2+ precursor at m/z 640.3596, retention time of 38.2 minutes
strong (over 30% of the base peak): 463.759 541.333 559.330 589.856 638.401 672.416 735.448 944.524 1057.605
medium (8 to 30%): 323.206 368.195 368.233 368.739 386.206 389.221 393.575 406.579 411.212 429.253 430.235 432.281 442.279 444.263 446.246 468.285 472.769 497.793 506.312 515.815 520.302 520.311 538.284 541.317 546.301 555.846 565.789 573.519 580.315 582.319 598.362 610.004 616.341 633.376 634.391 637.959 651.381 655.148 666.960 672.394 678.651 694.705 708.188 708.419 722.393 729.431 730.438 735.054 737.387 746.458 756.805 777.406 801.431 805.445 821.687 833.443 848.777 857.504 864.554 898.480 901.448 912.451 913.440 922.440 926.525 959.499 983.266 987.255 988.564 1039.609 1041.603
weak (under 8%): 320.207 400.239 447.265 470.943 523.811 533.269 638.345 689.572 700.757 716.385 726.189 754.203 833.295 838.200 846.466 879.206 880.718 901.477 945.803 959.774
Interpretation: M(+15.99)KIAVIGQSLFG
Match confidence: very strong
Modifications: oxidation on M1 | Chemical formula: C58H98N14O16S | Mass error: +3.2 ppm | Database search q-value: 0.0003 | Source protein: Cytosolic 10-formyltetrahydrofolate dehydrogenase (Aldh1l1, Q8R0Y6) | Residues: 1-12 | Organism: Mus musculus | Stretches of unproven order: M1-I3, A4-V5, F11-G12
Explained peaks: 386.206 = int(IGQS), 389.221 = b3, 429.253 = b8 2+, 463.759 = b9-H2O 2+, 472.769 = b9 2+, 520.302 = b10-H2O 2+, 533.269 = y5-H2O, 541.317 = b5-H2O, 559.330 = b5, 672.416 = b6, 729.431 = b7, 857.504 = b8, 926.525 = b9-H2O, 944.524 = b9, 1039.609 = b10-H2O, 1057.605 = b10

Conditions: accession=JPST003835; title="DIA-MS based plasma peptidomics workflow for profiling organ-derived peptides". organism=Mus musculus. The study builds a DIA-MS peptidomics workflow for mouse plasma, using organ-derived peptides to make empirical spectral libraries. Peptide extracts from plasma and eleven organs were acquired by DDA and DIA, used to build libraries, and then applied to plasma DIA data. Recorded for this sample: material: liver; extract: endogenous peptide extract. The spectra come from peptides that were not subjected to protease digestion. For these measurements the instrument was timsTOF HT.